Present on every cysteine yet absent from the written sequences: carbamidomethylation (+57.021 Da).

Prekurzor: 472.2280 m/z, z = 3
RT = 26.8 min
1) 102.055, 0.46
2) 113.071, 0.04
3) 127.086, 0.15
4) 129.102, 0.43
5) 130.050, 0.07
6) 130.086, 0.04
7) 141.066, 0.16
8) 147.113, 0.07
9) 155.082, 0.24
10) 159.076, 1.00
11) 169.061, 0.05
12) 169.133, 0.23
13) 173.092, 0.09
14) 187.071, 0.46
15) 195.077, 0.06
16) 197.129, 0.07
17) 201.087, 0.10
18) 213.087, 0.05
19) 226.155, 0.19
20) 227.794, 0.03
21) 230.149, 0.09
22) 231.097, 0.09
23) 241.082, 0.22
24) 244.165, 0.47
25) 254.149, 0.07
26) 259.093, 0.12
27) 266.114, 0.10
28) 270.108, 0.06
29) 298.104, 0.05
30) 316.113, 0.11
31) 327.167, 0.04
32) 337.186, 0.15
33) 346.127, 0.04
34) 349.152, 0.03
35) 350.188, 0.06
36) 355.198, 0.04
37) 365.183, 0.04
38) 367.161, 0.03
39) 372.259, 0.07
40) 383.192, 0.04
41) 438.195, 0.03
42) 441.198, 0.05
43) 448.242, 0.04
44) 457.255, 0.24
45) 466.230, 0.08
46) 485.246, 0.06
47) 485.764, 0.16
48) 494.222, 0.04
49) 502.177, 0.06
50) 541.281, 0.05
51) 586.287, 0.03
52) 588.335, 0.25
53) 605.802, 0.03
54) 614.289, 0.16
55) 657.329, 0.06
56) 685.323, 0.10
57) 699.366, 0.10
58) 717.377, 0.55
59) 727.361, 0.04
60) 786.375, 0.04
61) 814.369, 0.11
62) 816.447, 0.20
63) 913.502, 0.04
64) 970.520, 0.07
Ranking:
* DAEEGPVEDTKPK (confidence 0.99)
PTMs: none; Formula: C59H95N15O25; Matched intensity: 80%; Cleavages seen: 10 of 12; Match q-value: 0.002; Protein: Troponin T, cardiac muscle (Tnnt2, P50752); Neutral mass: 1413.662 Da
Peak annotations: 159.08 [a2], 717.38 [y6], 244.17 [y2], 102.06 [immonium E], 187.07 [b2], 129.10 [y1-H2O], 588.34 [y5], 457.26 [y8²⁺], 155.08 [int. GP], 169.13 [int. PV-CO], 241.08 [int. EE-H2O], 816.45 [y7], 226.16 [y2-H2O], 485.76 [y9²⁺], 127.09 [int. GP-CO], 259.09 [int. EE], 316.11 [b3], 699.37 [y6-H2O], 201.09 [int. AE], 231.10 [int. EE-CO], 173.09 [int. AE-CO], 230.15 [int. TK], 372.26 [y3], 147.11 [y1], 254.15 [int. GPV], 197.13 [int. PV], 970.52 [y9], 350.19 [y6-H2O²⁺], 502.18 [b5], 169.06 [b2-H2O], 298.10 [b3-H2O], 441.20 [int. PVED], 541.28 [y10-H2O²⁺], 913.50 [y8], 130.09 [y1-NH3], 383.19 [int. EGPV], 346.13 [int. EDT], 605.80 [y11-H2O²⁺]

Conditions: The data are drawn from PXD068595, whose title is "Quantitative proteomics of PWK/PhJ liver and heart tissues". Sample from Mus musculus. Tissue powder lysed in guanidine hydrochloride, reduced, alkylated, trypsin digested, SPE desalted; nanoLC on 50 cm C18 column, Orbitrap Exploris 480, BoxCar DDA acquisition for individual samples; high-pH fractionated pooled library acquired by DDA. The digestion used trypsin. Spectra were recorded on Orbitrap Exploris 480 using HCD fragmentation.